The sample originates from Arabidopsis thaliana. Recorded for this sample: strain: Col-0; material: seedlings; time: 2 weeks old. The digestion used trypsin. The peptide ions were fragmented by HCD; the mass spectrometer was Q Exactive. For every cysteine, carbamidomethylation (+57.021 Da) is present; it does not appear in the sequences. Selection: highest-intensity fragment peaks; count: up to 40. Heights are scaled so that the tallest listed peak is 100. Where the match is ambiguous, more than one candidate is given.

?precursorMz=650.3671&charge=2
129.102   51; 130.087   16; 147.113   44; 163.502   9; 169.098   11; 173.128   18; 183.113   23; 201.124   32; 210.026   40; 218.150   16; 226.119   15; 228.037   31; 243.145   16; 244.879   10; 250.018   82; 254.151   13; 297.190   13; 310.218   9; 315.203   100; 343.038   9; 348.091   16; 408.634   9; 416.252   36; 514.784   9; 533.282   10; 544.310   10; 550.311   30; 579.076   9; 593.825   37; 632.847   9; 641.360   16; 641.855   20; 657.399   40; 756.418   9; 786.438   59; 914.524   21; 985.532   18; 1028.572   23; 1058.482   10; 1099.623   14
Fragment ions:
mz,ion
129.102,y1-H2O
130.087,y1-NH3
147.113,y1
169.098,int. PA
173.128,a2
183.113,b2-H2O
201.124,b2
218.150,y2
243.145,int. NK
254.151,b3-H2O
297.190,y3-H2O
315.203,y3
416.252,y4
533.282,b10-NH3²⁺
544.310,y5
550.311,y10²⁺
593.825,y11²⁺
641.360,prec-H2O²⁺
641.855,prec-NH3²⁺
657.399,y6
756.418,b7
786.438,y7
914.524,y8
985.532,b9
1028.572,y9
1099.623,y10
ID: LSANKELQTPAK, 0.99
Formula: C56H98N16O19; Theoretical neutral mass: 1298.7194 Da; Bond coverage: 11 of 11; Protein's organism: Arabidopsis thaliana; Measured neutral mass: 1298.720 Da